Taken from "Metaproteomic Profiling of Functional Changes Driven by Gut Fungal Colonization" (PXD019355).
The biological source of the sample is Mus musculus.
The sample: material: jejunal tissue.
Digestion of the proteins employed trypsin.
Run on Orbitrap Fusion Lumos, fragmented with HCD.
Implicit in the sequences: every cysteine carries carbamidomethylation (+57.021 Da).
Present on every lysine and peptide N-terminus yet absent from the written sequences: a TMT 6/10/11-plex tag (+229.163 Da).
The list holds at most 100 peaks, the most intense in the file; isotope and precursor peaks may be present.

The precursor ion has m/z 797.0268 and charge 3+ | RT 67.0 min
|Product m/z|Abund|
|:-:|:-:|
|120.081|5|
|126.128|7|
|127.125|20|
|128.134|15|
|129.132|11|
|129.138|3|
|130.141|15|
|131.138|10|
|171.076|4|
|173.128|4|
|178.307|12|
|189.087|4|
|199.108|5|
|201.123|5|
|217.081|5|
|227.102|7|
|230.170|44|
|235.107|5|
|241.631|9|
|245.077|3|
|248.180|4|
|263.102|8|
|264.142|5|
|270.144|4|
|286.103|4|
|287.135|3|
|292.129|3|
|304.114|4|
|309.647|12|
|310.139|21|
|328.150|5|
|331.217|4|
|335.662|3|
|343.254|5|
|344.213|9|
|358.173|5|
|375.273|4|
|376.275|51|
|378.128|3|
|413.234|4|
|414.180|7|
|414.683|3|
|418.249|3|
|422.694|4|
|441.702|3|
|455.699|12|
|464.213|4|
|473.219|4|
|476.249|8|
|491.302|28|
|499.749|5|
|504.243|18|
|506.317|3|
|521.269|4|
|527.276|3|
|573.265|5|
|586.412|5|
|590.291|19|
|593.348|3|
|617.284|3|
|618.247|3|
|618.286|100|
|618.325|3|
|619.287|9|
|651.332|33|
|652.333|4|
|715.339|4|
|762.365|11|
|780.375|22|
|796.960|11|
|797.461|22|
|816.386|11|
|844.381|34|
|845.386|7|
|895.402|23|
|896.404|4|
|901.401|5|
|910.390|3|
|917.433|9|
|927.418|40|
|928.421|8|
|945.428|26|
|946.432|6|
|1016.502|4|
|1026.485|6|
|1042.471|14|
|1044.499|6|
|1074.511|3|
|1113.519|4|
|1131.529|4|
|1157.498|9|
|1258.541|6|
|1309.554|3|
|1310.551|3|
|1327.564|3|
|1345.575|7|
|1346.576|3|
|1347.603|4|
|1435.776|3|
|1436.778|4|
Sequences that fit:
  NCNPETVSTDFDECDK [0.99]
PTMs: only the fixed ones
Calculated monoisotopic mass: 2388.0615 Da
Cleavages seen: 15 of 15
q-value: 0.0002
Protein match: Carbamoyl-phosphate synthase [ammonia], mitochondrial (Cps1, Q8C196)
Neutral mass: 2388.059 Da
Cleavage: one end was not made by the enzyme
Stretches of unproven order: none
Peak annotations: 376.275 -> y1 | 491.302 -> y2 | 651.332 -> y3 | 780.375 -> y4 | 895.402 -> y5 | 1042.471 -> y6 | 1157.498 -> y7 | 1258.541 -> y8 | 1345.575 -> y9 | 344.213 -> b1 | 504.243 -> b2 | 618.286 -> b3 | 715.339 -> b4 | 844.381 -> b5 | 945.428 -> b6 | 1044.499 -> b7 | 1131.529 -> b8 | 1347.603 -> b10 | 762.365 -> y4-H2O | 1327.564 -> y9-H2O | 927.418 -> b6-H2O | 1026.485 -> b7-H2O | 1113.519 -> b8-H2O | 476.249 -> a2 | 590.291 -> a3 | 816.386 -> a5 | 917.433 -> a6 | 1016.502 -> a7 | 171.076 -> internal-ST-H2O | 173.128 -> internal-TV-CO | 189.087 -> internal-ST | 199.108 -> internal-PE-CO | 201.123 -> internal-TV | 217.081 -> internal-TD | 227.102 -> internal-PE | 235.107 -> internal-DF-CO | 245.077 -> internal-DE | 263.102 -> internal-DF | 286.103 -> internal-STD-H2O | 304.114 -> internal-STD | 310.139 -> internal-PET-H2O | 328.150 -> internal-PET | 378.128 -> internal-DFD | 120.081 -> F immonium | 230.170 -> tag ion | 126.128 -> tag reporter | 127.125 -> tag reporter | 128.134 -> tag reporter | 129.132 -> tag reporter | 129.138 -> tag reporter | 130.141 -> tag reporter | 131.138 -> tag reporter | 619.287 -> b3 isotope | 652.333 -> y3 isotope | 845.386 -> b5 isotope | 896.404 -> y5 isotope | 928.421 -> b6-H2O isotope | 946.432 -> b6 isotope | 1346.576 -> y9 isotope